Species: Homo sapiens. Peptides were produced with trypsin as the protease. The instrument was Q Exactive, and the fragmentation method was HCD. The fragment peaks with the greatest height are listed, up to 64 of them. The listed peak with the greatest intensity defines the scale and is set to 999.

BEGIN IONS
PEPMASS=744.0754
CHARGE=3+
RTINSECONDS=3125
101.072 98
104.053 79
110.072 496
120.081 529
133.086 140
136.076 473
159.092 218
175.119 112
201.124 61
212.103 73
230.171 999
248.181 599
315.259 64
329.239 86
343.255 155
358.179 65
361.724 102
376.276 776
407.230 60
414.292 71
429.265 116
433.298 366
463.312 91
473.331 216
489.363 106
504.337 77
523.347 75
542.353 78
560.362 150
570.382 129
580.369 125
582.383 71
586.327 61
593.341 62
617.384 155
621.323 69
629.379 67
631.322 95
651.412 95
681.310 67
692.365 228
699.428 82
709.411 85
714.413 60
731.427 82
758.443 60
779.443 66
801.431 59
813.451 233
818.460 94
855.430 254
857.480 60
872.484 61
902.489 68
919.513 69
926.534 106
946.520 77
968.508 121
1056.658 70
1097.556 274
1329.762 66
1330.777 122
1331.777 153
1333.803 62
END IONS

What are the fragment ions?
- 376.276: y1
- 433.298: y2
- 580.369: y3
- 709.411: y4
- 343.255: b1
- 414.292: b2
- 582.383: b4
- 813.451: b6
- 926.534: b7
- 315.259: a1
- 104.053: M immonium
- 120.081: F immonium
- 136.076: Y immonium
- 230.171: cleaved tag

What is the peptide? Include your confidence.
[TMT6plex]-IAPAC[Carbamidomethyl]AIMISTYEFGK[TMT6plex] - very strong

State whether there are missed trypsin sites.
No missed cleavages.

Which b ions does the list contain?
b1, b2, b4, b6 and b7.

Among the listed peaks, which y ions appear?
y1, y2, y3 and y4.

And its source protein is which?
Mitochondrial glutathione transporter SLC25A40 (SLC25A40, Q8TBP6), residues 310 to 325.